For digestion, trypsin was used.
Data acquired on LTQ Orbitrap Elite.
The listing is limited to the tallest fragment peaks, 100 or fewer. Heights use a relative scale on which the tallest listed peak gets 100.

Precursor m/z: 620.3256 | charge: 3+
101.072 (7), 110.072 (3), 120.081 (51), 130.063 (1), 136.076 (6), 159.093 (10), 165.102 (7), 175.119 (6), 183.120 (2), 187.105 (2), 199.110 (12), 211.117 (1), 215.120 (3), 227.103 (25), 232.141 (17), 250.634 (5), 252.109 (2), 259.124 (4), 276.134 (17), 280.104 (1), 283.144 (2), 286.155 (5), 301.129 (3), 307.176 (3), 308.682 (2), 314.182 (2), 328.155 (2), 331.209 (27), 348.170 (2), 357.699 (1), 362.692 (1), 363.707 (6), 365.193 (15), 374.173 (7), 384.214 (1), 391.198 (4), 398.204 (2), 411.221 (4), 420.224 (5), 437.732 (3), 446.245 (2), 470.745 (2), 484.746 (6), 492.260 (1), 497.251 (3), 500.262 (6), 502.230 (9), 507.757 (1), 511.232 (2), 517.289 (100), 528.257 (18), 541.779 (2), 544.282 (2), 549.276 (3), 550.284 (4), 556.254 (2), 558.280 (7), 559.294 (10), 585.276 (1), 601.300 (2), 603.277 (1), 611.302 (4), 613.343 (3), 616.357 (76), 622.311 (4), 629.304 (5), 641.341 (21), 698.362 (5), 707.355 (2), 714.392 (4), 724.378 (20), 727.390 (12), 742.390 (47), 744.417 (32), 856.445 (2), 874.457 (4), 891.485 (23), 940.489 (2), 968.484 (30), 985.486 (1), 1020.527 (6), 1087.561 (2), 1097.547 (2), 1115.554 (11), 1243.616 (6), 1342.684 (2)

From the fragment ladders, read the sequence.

The precursor at m/z 620.3256 with charge 3+ has a neutral mass of 1857.955 Da.

We read the y series from the C-terminus, starting from water plus a proton (19.018):
y1 175.119: +156.101 = R
y2 232.141: +57.022 = G
y3 331.209: +99.068 = V
y4 517.289: +186.080 = W
y5 616.357: +99.068 = V
y6 744.417: +128.060 = Q
y7 891.485: +147.068 = F
y8 1020.527: +129.042 = E
Between the last y ion and the whole peptide (MH+): 838.44 = an unread stretch

b-ion series, N-terminus onward, starting at 1.007 (a proton):
b ion 365.193: +364.186 = an unread stretch
b ion 528.257: +163.064 = Y
b ion 641.341: +113.084 = L/I
b ion 742.390: +101.049 = T
b ion 968.484: +226.094 = possibly E + P (order not shown)
b ion 1115.554: +147.070 = F
b ion 1243.616: +128.062 = Q
b ion 1342.684: +99.068 = V

b 742.390 plus y 1020.527 differs from the neutral mass plus two protons by 97.05 = P

These steps get as far as [364.186]YLTPEFQVWVGR, leaving the gaps open. Read L as L or I.

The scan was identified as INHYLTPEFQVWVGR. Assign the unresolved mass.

Gap 364.186 -> INH (364.186)
Its calculated mass is 1857.953 Da, and the precursor gives 1857.955.

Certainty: high, 99%
Ion assignments:
175.119 → y1
232.141 → y2
331.209 → y3
517.289 → y4
616.357 → y5
308.682 → y5(2+)
744.417 → y6
891.485 → y7
446.245 → y7(2+)
1020.527 → y8
559.294 → y9(2+)
365.193 → b3
528.257 → b4
641.341 → b5
742.390 → b6
420.224 → b7(2+)
968.484 → b8
484.746 → b8(2+)
1115.554 → b9
558.280 → b9(2+)
1243.616 → b10
622.311 → b10(2+)
1342.684 → b11
314.182 → y3-NH3
500.262 → y4-NH3
250.634 → y4-NH3(2+)
727.390 → y6-NH3
874.457 → y7-NH3
437.732 → y7-NH3(2+)
550.284 → y9-H2O(2+)
601.300 → y10-NH3(2+)
348.170 → b3-NH3
511.232 → b4-NH3
724.378 → b6-H2O
362.692 → b6-H2O(2+)
411.221 → b7-H2O(2+)
1097.547 → b9-H2O
549.276 → b9-H2O(2+)
613.343 → a5
714.392 → a6
940.489 → a8
1087.561 → a9
227.103 → internal-PE
252.109 → internal-NH
276.134 → internal-FQ
286.155 → internal-VW
301.129 → internal-HY
374.173 → internal-PEF
502.230 → internal-PEFQ
101.072 → immonium Q
110.072 → immonium H
120.081 → immonium F
136.076 → immonium Y
159.093 → immonium W